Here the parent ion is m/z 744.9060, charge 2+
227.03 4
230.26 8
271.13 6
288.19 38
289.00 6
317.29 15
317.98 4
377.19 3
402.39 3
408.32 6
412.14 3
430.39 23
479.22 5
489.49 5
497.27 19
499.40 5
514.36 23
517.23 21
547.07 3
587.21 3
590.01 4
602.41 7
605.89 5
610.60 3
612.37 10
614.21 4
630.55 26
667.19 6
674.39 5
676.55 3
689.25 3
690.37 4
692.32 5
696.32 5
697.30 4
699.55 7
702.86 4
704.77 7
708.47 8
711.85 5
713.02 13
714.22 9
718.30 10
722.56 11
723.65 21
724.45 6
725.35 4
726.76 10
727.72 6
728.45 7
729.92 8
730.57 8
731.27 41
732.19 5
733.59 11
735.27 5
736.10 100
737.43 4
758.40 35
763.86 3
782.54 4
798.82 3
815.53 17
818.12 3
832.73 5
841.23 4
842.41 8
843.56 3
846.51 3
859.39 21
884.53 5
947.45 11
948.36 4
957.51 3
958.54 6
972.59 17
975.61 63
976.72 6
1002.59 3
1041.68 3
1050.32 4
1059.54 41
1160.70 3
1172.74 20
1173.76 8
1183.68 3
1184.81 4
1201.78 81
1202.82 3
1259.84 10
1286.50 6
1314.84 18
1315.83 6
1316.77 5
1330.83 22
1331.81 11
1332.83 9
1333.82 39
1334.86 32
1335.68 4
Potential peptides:
* (tmt)-SLSLQGC(cam)PELR (prob. 0.99)
Modifications: a TMT 6/10/11-plex tag on the N-terminus and carbamidomethylation on C7
Monoisotopic mass: 1487.7969 Da
Error: +0.4 ppm
Explained intensity: 61%
Cleavages seen: 9 of 10
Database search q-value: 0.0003
Protein match: F-box domain-containing protein (PAPYR_3678, A0ABQ8URD8)
Protein positions: 653-663
Order not shown by the fragments: P8-E9
Fragment annotation: 736.10 = precursor-H2O^2, 1201.78 = b9, 975.61 = b7, 1059.54 = y9, 731.27 = y6, 288.19 = y2, 758.40 = b5, 630.55 = b4, 430.39 = b2, 514.36 = y4, 517.23 = b3, 859.39 = y7, 1172.74 = y10, 497.27 = y4-NH3, 1314.84 = b10, 815.53 = b6, 972.59 = y8, 317.29 = b1, 612.37 = b4-H2O, 730.57 = a5, 842.41 = y7-NH3, 602.41 = a4, 958.54 = b7-NH3, 1315.83 = b10+i, 976.72 = b7+i, 674.39 = y5, 732.19 = y6+i, 499.40 = b3-H2O, 489.49 = a3, 1202.82 = b9+i, 1041.68 = y9-H2O, 402.39 = a2, 843.56 = y7-NH3+i, 957.51 = b7-H2O, 1183.68 = b9-H2O

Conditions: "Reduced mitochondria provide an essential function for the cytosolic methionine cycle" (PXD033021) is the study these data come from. The analysed material came from Paratrimastix pyriformis. Experimental condition: material: cells; tmt channels: differential centrifugation subcellular fractions (LOPIT). Peptides were produced with trypsin as the protease. Acquisition details: instrument Orbitrap Fusion, fragmentation CID. Expect fragment mass errors of up to 0.5 m/z.